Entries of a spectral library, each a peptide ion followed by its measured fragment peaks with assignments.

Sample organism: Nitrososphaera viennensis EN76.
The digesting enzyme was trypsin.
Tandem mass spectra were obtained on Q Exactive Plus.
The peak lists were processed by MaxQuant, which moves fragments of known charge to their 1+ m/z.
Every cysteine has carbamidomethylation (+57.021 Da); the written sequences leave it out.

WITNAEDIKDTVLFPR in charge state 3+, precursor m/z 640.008
132.081 129
136.076 12
141.102 29
143.118 15
144.081 14
158.092 22 y1-NH3
159.092 398 W immonium
170.060 312
173.344 10
175.119 49 y1
186.087 19 internal NA
187.086 108
198.127 15
199.071 14
200.144 124
201.087 11 internal AE
205.063 15
210.127 13
216.098 152 internal TN
227.155 95
242.186 18 internal IK
255.148 449 y2-NH3
269.125 18 internal TNA-H2O
272.175 999 y2
283.145 72
287.135 84 internal TNA
300.171 110 b2
316.114 37 internal AED
333.123 70
384.193 17
401.216 27 b3
416.176 12 internal TNAE
419.240 166 y3
430.156 27 internal NAED
514.175 13
531.205 92
532.323 208 y4
602.341 16 y10^2
631.393 68 y5
644.291 25
655.297 30
666.864 15 y11^2
719.383 128
732.440 203 y6
768.388 13
801.419 24 y14-NH3^2
813.336 20 b7-NH3
818.455 12
819.457 25
839.418 33
847.468 487 y7
857.448 17
975.563 376 y8
977.558 19
1088.649 124 y9
1203.673 144 y10
1257.655 112
1332.714 92 y11
1403.750 110 y12
1517.793 107 y13
1618.846 517 y14
1731.926 138 y15
How sure: 99%